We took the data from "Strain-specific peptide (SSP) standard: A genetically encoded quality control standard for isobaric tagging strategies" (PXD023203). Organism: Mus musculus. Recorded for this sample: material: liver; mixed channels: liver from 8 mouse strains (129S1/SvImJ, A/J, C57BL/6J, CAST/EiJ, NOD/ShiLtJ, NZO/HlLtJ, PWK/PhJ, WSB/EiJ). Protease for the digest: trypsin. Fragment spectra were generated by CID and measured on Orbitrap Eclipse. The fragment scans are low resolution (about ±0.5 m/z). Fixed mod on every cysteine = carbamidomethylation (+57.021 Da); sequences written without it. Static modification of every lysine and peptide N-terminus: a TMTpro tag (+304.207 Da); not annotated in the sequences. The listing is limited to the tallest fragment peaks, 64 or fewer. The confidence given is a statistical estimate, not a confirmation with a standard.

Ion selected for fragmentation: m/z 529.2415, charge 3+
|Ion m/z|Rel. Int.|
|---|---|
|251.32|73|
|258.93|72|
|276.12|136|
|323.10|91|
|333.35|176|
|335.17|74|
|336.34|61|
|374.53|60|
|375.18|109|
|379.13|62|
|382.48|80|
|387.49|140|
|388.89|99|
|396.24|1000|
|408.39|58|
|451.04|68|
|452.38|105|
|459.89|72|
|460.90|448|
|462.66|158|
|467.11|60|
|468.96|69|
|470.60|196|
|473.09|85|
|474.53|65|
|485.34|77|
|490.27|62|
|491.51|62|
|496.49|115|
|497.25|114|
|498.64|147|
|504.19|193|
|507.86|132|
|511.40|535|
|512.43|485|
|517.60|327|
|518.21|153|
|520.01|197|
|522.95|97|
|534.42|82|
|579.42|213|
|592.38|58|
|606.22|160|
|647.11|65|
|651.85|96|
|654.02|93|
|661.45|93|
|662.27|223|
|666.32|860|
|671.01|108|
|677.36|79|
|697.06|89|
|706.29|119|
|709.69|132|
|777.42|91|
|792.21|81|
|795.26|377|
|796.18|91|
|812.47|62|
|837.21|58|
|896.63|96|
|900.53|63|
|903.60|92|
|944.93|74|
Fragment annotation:
  375.18 y3
  579.42 y5
  666.32 y6
  795.26 y7
  462.66 y8^2+
  534.42 b2
  662.27 b3
  396.24 b4^2+
  460.90 b5^2+
  606.22 b8^2+
  671.01 b9^2+
  706.29 b10^2+
  504.19 b6^2+ or y4-H2O
  796.18 y7 isotope
ID: DNQEESGM[Oxidation]EAR (prob. 0.99)
PTMs: oxidation on M8; Calculated mass: 1584.7011 Da; Intensity explained: 42%; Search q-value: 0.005; Protein: CAAX prenyl protease 1 homolog (Zmpste24, Q80W54); Precursor neutral mass: 1584.703 Da